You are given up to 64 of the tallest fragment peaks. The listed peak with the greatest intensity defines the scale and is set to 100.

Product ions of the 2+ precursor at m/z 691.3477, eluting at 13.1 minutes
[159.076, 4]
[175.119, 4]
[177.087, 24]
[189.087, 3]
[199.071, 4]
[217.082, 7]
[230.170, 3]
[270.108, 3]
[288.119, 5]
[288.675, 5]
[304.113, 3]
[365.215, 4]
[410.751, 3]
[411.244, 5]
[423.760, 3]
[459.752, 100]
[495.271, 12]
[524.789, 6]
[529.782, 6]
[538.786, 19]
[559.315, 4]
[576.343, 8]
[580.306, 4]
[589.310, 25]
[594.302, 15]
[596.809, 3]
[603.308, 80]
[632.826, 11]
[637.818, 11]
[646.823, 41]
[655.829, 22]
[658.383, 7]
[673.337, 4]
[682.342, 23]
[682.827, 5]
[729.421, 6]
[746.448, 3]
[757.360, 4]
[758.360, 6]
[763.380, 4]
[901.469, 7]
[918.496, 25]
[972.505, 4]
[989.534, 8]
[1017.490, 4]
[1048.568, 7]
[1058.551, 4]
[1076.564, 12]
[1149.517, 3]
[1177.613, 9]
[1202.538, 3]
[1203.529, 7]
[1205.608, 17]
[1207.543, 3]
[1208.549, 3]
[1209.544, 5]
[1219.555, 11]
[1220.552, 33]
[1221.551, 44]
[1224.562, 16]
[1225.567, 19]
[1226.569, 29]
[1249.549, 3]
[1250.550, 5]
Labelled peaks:
159.076	y2-H2O
177.087	y2
189.087	internal SE-CO
199.071	internal SE-H2O
217.082	internal SE
288.119	y3-H2O
304.113	internal SES
459.752	b6++
495.271	b7++
529.782	b8-H2O++
538.786	b8++
559.315	b2-NH3
576.343	b2
594.302	b9-H2O++
603.308	b9++
637.818	b10-H2O++
646.823	b10++
658.383	b3-NH3
682.342	p-H2O++
682.827	p-NH3++
729.421	b4-NH3
746.448	b4
901.469	b6-NH3
918.496	b6
972.505	b7-NH3
989.534	b7
1048.568	a8
1058.551	b8-H2O
1076.564	b8
1177.613	a9
1205.608	b9
Best candidate: (tmtpro)-RDVAGDASESA (prob. 0.99)
Matched intensity: 62%; Cleavages seen: 7 of 10; Protein's organism: Mus musculus; Peptide ends: one end was not made by the enzyme; Stretches of unproven order: R1-D2, V3-A4, G5-D6

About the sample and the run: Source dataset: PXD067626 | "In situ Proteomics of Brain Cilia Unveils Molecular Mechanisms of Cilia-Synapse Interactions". Organism of origin: Mus musculus. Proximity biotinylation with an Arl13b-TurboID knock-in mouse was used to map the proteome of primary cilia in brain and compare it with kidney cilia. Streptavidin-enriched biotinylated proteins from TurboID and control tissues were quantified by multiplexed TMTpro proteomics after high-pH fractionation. Sample details: extract: streptavidin-enriched biotinylated proteins; fraction: fraction 1. Peptides were produced with trypsin as the protease. Fragmentation = HCD.